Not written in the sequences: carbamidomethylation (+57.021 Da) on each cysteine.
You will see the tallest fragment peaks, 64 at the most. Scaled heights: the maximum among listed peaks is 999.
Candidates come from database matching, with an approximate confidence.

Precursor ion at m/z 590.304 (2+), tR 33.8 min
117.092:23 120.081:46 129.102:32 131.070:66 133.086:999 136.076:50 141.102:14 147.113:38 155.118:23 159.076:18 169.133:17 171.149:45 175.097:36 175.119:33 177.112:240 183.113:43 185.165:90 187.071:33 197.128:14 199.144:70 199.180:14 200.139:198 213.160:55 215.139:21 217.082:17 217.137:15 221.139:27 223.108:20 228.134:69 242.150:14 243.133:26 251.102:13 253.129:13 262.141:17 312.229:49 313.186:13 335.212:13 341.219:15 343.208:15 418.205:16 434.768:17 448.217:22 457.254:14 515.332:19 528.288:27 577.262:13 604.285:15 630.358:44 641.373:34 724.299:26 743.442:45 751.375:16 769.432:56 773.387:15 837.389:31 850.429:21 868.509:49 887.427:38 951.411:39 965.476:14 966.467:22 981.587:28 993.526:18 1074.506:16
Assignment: GESYLDVIQR
Estimated confidence: high
Modifications: none; Molecular formula: C51H82N14O18; Intensity explained: 8%; Bond coverage: 5 of 9; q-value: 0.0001
Interpreted peaks: 136.08 [Y immonium] | 159.08 [a2] | 175.12 [y1] | 187.07 [b2] | 515.33 [y4] | 630.36 [y5] | 743.44 [y6] | 993.53 [y8]

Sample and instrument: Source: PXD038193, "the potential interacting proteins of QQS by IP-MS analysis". The sample was sourced from Arabidopsis thaliana. The study looks for proteins that interact with QQS in Arabidopsis anthers at flower stages 12-15. Anthers from plants overexpressing tagged QQS (35S:QQS-Flag or 35S:QQS-GFP) and from wild type were immunoprecipitated with anti-FLAG or anti-GFP and analysed by MS. Wild type serves as the background control for each tag. Sample conditions: material: anthers; time: flower stage 12-15; genotype: QQS overexpression (35S:QQS-Flag); extract: anti-FLAG immunoprecipitation. Enzyme: trypsin. The instrument was LTQ, and the fragmentation method was HCD.